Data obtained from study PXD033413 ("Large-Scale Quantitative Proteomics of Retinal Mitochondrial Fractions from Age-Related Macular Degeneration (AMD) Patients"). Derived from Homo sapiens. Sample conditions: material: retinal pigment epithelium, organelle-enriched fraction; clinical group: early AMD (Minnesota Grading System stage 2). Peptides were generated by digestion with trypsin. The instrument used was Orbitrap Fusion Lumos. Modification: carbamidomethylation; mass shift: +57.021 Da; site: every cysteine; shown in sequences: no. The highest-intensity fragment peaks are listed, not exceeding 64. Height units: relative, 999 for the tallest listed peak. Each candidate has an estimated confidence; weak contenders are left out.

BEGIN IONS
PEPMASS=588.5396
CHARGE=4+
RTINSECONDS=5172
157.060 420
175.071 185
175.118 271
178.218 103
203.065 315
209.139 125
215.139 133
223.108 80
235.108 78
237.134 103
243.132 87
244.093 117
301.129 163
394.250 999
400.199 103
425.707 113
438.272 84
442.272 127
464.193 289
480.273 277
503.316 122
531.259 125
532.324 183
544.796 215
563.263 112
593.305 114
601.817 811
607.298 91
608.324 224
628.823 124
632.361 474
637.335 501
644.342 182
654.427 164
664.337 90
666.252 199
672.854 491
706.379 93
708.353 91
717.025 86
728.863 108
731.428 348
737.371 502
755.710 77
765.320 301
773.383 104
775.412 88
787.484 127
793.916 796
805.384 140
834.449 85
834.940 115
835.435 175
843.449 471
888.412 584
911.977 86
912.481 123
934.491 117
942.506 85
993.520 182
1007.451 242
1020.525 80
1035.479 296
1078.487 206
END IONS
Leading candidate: SDYYHVLEAANEGDVRPFIR
Posterior probability: 99%
PTMs: none
Chemical formula: C105H155N29O33
Theoretical neutral mass: 2350.1342 Da
Matched intensity: 70%
Backbone bonds with an ion: 14 of 19
Protein match: Protein adenylyltransferase FICD (FICD, Q9BVA6)
Location: 397-416
Protein's organism: Homo sapiens
Peak assignments:
- 175.071: a2
- 175.118: y1
- 203.065: b2
- 209.139: internal-HV-CO
- 215.139: internal-LE-CO
- 237.134: internal-HV
- 243.132: internal-LE
- 244.093: internal-NE
- 301.129: internal-YH
- 394.250: y6^2+
- 400.199: internal-YHV
- 464.193: internal-YYH
- 480.273: y8^2+
- 532.324: y4
- 544.796: y9^2+
- 563.263: internal-YYHV
- 593.305: y10-NH3^2+
- 601.817: y10^2+
- 608.324: y16^3+
- 628.823: y11-NH3^2+
- 637.335: y11^2+
- 664.337: y12-NH3^2+
- 666.252: b5
- 672.854: y12^2+
- 717.025: y18^3+
- 728.863: y13-NH3^2+
- 737.371: y13^2+
- 765.320: b6
- 787.484: y6
- 793.916: y14^2+
- 834.449: y15-H2O^2+
- 834.940: y15-NH3^2+
- 835.435: y15-NH3^2+ isotope
- 843.449: y15^2+
- 911.977: y16^2+
- 912.481: y16^2+ isotope
- 942.506: y8-NH3
- 993.520: y17^2+
- 1007.451: b8
- 1078.487: b9